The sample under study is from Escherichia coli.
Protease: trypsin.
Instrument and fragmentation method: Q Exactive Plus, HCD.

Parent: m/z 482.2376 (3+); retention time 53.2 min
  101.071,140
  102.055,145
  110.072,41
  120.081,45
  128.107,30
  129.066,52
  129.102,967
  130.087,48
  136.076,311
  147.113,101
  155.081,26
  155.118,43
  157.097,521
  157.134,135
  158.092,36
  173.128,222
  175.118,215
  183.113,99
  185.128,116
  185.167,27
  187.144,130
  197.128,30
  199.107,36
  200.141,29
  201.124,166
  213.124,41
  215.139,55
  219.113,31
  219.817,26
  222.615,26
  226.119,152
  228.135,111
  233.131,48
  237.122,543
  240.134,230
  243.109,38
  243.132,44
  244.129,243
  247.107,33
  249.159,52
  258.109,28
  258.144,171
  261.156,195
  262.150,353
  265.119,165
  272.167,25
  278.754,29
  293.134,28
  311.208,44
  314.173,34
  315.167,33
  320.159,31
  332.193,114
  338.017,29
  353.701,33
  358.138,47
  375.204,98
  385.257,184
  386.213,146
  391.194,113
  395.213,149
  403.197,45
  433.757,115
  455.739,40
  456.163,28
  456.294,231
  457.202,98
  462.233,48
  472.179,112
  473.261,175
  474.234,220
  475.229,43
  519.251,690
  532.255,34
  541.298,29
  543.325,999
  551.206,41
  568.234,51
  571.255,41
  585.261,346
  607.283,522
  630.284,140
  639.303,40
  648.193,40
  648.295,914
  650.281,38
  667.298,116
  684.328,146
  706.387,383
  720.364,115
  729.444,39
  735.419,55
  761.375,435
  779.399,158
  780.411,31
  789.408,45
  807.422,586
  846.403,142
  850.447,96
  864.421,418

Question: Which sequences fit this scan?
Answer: INDNQVIEGAESR
Estimated probability: 0.99

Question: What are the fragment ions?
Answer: {"101.071": "Q immonium", "102.055": "E immonium", "158.092": "y1-17", "175.118": "y1", "200.141": "a2", "222.615": "y4-18^2", "228.135": "b2", "258.109": "internal EGA", "262.150": "y2", "315.167": "a3", "358.138": "internal DNQ", "391.194": "y3", "457.202": "b4", "462.233": "y4", "472.179": "internal NDNQ", "519.251": "y5", "568.234": "b5-17", "585.261": "b5", "630.284": "y6-18", "648.295": "y6", "667.298": "b6-17", "684.328": "b6", "761.375": "y7", "779.399": "b7-18"}
Likely also present: GVTYSAPLR, 2+, precursor 482.27. Ions: b2 157.097, b3 258.144, y3 385.257, y4 456.294, y5 543.325, y6 706.387, b8 789.408